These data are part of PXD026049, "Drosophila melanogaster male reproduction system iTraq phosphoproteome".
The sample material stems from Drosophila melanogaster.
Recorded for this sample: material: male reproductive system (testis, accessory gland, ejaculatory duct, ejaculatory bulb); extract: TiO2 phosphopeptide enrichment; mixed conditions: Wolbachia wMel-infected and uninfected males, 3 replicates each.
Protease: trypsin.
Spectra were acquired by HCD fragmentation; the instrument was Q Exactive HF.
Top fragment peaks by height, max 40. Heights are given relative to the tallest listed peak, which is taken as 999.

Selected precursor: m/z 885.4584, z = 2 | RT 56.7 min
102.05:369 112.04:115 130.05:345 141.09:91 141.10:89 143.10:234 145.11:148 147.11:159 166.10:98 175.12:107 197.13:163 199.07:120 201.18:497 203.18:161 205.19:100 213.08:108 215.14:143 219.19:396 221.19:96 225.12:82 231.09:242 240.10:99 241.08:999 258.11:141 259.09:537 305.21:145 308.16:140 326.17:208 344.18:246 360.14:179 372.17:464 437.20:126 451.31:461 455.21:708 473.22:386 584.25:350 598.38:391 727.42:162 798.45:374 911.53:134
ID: [Acetyl]-SELTEEQIAEFK[iTRAQ8plex] (prob. 0.99)
Elemental formula: C71[13C]7H124N17[15N]O28
Share of listed intensity explained: 70%
Bonds covered: 9 of 11
Protein: Calmodulin-related protein 97A (Acam, P49258)
Residues: 2-13
Protein's organism: Drosophila melanogaster
Observed mass: 1768.902 Da
Stretches of unproven order: E5-Q7
Labelled peaks: {"y1": 451.31, "y2": 598.38, "y3": 727.42, "y4": 798.45, "y5": 911.53, "b1": 130.05, "b2": 259.09, "b3": 372.17, "b4": 473.22, "b2-18": 241.08, "b4-18": 455.21, "b5-18": 584.25, "a1": 102.05, "a2": 231.09, "a3": 344.18, "int LT-18": 197.13, "int LT": 215.14, "int EQ-18": 240.10, "int EQ": 258.11, "int TEE": 360.14, "whole tag": 305.21}